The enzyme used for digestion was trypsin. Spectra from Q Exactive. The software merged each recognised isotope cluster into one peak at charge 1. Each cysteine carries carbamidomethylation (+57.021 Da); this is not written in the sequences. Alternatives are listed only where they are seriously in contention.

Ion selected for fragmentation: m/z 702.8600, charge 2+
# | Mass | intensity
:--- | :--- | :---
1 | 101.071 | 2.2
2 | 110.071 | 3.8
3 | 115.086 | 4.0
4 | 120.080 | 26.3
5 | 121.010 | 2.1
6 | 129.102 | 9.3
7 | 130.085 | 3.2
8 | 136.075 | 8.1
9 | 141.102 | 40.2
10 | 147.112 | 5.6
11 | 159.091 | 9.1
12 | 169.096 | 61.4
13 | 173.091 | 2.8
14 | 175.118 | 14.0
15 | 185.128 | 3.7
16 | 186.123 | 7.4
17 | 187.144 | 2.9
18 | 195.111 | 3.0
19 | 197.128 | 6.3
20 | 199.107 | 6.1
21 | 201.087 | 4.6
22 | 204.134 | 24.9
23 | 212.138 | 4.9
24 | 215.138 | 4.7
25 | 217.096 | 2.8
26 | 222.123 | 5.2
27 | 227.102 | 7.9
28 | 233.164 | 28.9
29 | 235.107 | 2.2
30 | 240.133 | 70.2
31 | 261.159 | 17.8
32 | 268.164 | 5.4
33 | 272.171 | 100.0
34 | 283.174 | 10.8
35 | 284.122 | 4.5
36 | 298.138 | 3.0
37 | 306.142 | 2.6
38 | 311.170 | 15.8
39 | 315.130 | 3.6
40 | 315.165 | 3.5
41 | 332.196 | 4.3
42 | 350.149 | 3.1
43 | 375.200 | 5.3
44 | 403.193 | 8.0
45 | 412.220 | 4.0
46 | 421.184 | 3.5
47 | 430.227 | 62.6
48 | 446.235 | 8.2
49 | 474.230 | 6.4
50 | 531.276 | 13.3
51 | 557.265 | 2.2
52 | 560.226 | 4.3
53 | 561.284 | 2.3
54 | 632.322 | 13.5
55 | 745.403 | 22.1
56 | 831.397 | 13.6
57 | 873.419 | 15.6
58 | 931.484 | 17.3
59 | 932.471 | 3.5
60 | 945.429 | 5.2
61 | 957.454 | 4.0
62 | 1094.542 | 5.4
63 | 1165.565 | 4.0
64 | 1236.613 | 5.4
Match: APAAYWLTTPEGK
Conf.: 99%
PTMs: none | Formula: C66H97N15O19 | Bonds covered: 10 of 12 | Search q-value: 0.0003 | Observed mass: 1403.705 Da
Ions assigned: y1-18 129.102, y1-17 130.085, immonium Y 136.075, a2 141.102, y1 147.112, immonium W 159.091, b2 169.096, y2-18 186.123, int. LT-28 187.144, int. LT-18 197.128, int. TP 199.107, y2 204.134, a3 212.138, int. LT 215.138, b3-18 222.123, int. PE 227.102, int. AY 235.107, b3 240.133, a4 283.174, int. PEG 284.122, int. AAY 306.142, b4 311.170, y3-18 315.165, int. YW 350.149, int. PAAY 403.193, y4-18 412.220, int. AYW 421.184, y4 430.227, a5 446.235, b5 474.230, y5 531.276, y6 632.322, y7 745.403, y8 931.484, y9 1094.542, y11 1236.613